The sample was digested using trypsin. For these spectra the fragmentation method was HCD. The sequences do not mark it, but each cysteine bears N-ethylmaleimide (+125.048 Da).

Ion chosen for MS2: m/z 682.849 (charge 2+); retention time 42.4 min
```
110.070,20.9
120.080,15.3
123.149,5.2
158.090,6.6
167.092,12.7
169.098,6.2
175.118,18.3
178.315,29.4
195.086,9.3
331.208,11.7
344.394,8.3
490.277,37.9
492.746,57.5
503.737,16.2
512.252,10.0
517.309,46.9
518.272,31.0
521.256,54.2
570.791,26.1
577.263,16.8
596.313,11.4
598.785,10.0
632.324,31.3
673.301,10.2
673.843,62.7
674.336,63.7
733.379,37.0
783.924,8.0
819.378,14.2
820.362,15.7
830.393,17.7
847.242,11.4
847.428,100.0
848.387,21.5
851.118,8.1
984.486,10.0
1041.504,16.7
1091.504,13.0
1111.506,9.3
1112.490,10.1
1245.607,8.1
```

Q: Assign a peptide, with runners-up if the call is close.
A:
- (pyro)-QLVGHNTDSVGVR (very high, 99%)

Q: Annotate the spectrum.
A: 110.070 is imm. H, 158.090 is y(1)-NH3, 167.092 is int GH-CO, 175.118 is y(1), 195.086 is int GH, 331.208 is y(3), 490.277 is a(5), 492.746 is y(9)++, 512.252 is y(10)-H2O++, 517.309 is y(5), 518.272 is b(5), 521.256 is y(10)++, 570.791 is y(11)++, 673.843 is precursor-H2O++, 674.336 is precursor-NH3++, 733.379 is y(7), 847.428 is y(8), 848.387 is b(8), 984.486 is y(9), 1041.504 is y(10), 1091.504 is b(11)

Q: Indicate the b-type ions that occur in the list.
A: b5, b8 and b11.

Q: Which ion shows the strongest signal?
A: m/z 847.428: y(8), the last 8 residues (NTDSVGVR), charge 1+.

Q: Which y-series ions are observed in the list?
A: y1, y3, y5, y7, y8, y9, y10 and y11.

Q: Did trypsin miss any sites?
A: Missed cleavages: none.